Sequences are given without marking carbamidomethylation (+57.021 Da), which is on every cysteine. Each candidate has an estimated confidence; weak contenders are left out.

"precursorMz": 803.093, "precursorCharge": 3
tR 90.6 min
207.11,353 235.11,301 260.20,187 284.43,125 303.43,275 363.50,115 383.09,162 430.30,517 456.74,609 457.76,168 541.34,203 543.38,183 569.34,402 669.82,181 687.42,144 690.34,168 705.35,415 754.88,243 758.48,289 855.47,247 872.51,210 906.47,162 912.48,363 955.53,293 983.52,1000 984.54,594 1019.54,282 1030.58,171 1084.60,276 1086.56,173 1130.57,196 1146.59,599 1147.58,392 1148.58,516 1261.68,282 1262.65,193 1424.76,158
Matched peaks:
207.11,internal-AY-CO
235.11,internal-AY
260.20,y2
430.30,y4
456.74,b9²⁺
543.38,y5
569.34,b5
758.48,y7
855.47,b8
872.51,y8
912.48,b9
955.53,a10
983.52,b10
1019.54,y9
1084.60,y10-CH4SO
1130.57,y10-H2O
1146.59,b11
1148.58,y10
1261.68,y11
1424.76,y12
Best hit: RIEAVTGQGAYLEM(ox)NSQIGLLK (confidence 99%)
Elemental formula: C104H175N29O34S
Explained intensity: 65%
Bond coverage: 12 of 21
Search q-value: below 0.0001
Organism: Bacillus atrophaeus
Neutral mass: 2406.257 Da

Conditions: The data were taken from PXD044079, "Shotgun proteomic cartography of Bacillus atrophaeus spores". The sample derives from Bacillus atrophaeus ATCC 9372. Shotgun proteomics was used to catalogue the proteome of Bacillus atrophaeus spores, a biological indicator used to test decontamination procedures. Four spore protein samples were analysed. The sample: strain: ATCC 9372; material: spores; extract: SDS-PAGE single band, trypsin digest. Digestion enzyme: trypsin. Analysis was carried out on Q Exactive HF.